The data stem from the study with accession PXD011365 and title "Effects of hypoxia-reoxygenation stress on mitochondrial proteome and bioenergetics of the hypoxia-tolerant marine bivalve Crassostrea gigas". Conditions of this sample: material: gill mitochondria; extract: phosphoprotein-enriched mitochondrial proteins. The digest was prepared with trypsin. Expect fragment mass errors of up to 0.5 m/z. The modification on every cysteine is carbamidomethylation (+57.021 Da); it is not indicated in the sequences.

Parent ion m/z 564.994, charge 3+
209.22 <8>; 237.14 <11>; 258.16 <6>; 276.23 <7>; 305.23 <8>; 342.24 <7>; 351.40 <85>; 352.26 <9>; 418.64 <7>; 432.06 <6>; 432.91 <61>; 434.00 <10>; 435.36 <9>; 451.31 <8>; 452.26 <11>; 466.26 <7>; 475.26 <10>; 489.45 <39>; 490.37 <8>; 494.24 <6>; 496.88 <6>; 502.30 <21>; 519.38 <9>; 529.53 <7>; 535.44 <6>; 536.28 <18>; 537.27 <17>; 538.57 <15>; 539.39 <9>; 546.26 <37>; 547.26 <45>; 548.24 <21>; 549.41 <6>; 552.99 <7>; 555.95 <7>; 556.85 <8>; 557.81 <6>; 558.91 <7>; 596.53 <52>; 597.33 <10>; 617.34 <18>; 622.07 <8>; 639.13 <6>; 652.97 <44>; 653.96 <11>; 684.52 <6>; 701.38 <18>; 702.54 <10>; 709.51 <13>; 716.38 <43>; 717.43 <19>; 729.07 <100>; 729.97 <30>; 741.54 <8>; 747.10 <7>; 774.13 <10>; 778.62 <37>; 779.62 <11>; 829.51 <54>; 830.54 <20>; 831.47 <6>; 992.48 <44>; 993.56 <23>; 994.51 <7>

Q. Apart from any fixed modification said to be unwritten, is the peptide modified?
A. None to report.

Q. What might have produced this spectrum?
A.
1. HVTLLHYLVDLIEK (confidence 0.99)

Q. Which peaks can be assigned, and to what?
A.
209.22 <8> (unassigned); 237.14 <11> (b2); 258.16 <6> (y2-H2O); 276.23 <7> (y2); 305.23 <8> (unassigned); 342.24 <7> (unassigned); 351.40 <85> (b6^2); 352.26 <9> (unassigned); 418.64 <7> (unassigned); 432.06 <6> (unassigned); 432.91 <61> (b7^2); 434.00 <10> (unassigned); 435.36 <9> (unassigned); 451.31 <8> (b4); 452.26 <11> (unassigned); 466.26 <7> (unassigned); 475.26 <10> (unassigned); 489.45 <39> (b8^2); 490.37 <8> (unassigned); 494.24 <6> (unassigned); 496.88 <6> (y8^2); 502.30 <21> (y4); 519.38 <9> (y13^3); 529.53 <7> (unassigned); 535.44 <6> (unassigned); 536.28 <18> (unassigned); 537.27 <17> (unassigned); 538.57 <15> (unassigned); 539.39 <9> (unassigned); 546.26 <37> (unassigned); 547.26 <45> (unassigned); 548.24 <21> (unassigned); 549.41 <6> (unassigned); 552.99 <7> (unassigned); 555.95 <7> (unassigned); 556.85 <8> (unassigned); 557.81 <6> (unassigned); 558.91 <7> (unassigned); 596.53 <52> (b10^2); 597.33 <10> (unassigned); 617.34 <18> (y5); 622.07 <8> (y10^2); 639.13 <6> (unassigned); 652.97 <44> (b11^2); 653.96 <11> (unassigned); 684.52 <6> (unassigned); 701.38 <18> (b6); 702.54 <10> (b6 isotope); 709.51 <13> (b12^2); 716.38 <43> (y6); 717.43 <19> (y6 isotope); 729.07 <100> (y12^2); 729.97 <30> (unassigned); 741.54 <8> (unassigned); 747.10 <7> (unassigned); 774.13 <10> (b13^2); 778.62 <37> (y13^2); 779.62 <11> (unassigned); 829.51 <54> (y7); 830.54 <20> (y7 isotope); 831.47 <6> (unassigned); 992.48 <44> (y8); 993.56 <23> (y8 isotope); 994.51 <7> (unassigned)

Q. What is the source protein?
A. Disheveled-associated activator of morphogenesis 1 (A0A8W8HV04), residues 831 to 844; number of other genes with the same peptide: 1.